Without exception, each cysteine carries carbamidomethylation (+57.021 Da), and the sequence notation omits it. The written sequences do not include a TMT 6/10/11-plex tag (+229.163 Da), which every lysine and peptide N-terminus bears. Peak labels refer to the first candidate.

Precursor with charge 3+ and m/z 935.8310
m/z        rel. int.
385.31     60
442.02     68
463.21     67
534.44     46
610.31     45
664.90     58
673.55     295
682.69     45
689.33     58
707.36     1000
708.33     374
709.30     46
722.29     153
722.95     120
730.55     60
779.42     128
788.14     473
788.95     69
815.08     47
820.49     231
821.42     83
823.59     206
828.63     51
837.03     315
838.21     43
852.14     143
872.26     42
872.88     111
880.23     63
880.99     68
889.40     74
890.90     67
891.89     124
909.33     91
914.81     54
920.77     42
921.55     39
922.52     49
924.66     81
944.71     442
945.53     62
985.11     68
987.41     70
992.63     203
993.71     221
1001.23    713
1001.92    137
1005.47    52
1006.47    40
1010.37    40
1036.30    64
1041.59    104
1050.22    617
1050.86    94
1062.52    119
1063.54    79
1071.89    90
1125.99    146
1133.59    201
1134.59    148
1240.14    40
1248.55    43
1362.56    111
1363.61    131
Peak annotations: [(463.21, "y2"), (610.31, "y3"), (707.36, "y4"), (820.49, "y5"), (1005.47, "y7"), (1062.52, "y8"), (1133.59, "y9"), (1248.55, "y10"), (1362.56, "y11"), (664.90, "b7++"), (722.29, "b8++"), (779.42, "b9++"), (837.03, "b10++"), (872.88, "b11++"), (993.71, "b14++"), (1050.22, "b15++"), (689.33, "y4-H2O"), (385.31, "b3-H3PO4++"), (442.02, "b4-H3PO4++"), (534.44, "b6-H3PO4++"), (673.55, "b8-H3PO4++"), (788.14, "b10-H3PO4++"), (823.59, "b11-H3PO4++"), (852.14, "b12-H3PO4++"), (891.89, "b12-H2O++"), (944.71, "b14-H3PO4++"), (1001.23, "b15-H3PO4++"), (708.33, "y4 M+1"), (821.42, "y5 M+1"), (1006.47, "y7 M+1"), (1063.54, "y8 M+1"), (1134.59, "y9 M+1")]
Best match: KLS(+79.97)LGQYDNDAGGQLPFSK
Estimated confidence: 0.99
Formula: C114[13C]12H201N27[15N]3O39P; Monoisotopic mass: 2804.4718 Da; Mass error: -0.2 ppm; Intensity explained: 74%; Cleavages seen: 10 of 18; Protein: Tensin-3 (TNS3, Q68CZ2); Organism: Homo sapiens; Measured neutral mass: 2804.471 Da; Order not shown by the fragments: K1-Y7, G13-Q14, S18-K19

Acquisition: Taxon: Homo sapiens. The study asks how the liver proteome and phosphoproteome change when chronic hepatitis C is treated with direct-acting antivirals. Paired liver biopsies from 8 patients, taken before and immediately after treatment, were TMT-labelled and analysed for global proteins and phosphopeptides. Sample details: material: liver biopsy; clinical group: chronic hepatitis C virus infection; treatment: before and after direct-acting antiviral therapy mixed in TMT plex. Acquisition instrument: Orbitrap Fusion. Fragments were measured at unit resolution, so match them within 0.5 m/z.